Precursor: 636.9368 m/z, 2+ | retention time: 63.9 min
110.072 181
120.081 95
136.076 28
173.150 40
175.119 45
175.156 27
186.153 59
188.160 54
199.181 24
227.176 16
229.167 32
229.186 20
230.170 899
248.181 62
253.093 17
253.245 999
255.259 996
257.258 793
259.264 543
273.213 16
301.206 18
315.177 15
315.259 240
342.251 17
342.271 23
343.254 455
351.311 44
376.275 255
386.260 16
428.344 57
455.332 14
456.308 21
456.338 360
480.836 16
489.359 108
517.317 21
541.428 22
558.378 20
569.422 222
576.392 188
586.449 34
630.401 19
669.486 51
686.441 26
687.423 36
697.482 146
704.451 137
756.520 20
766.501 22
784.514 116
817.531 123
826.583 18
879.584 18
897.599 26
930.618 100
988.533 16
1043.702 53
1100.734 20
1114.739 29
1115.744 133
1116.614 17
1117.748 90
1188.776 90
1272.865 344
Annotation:
tag ion	230.170
a1	315.259
b1	343.254
y1	376.275
a2	428.344
b2	456.338
y2	489.359
a3	541.428
y3-H2O	558.378
b3	569.422
y3	576.392
a4	669.486
y4-H2O	686.441
y4-NH3	687.423
b4	697.482
y4	704.451
a5	756.520
b5-H2O	766.501
b5	784.514
y5	817.531
b6-H2O	879.584
b6	897.599
y6	930.618
prec	1272.865
Proposed peptides:
1. (+229.16)-LLLQSLK(+229.16) (0.98)
Error: +0.6 ppm; Matched intensity: 46%; Cleavages seen: 6 of 6; Measured neutral mass: 1271.859 Da; Residues the ladder does not order: none

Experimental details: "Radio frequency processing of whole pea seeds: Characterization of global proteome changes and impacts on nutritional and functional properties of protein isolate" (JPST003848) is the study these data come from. This one is from Lathyrus oleraceus subsp. oleraceus. Sample details: material: seed protein isolate. The proteins were cleaved with trypsin. Note that the instrument was Q Exactive.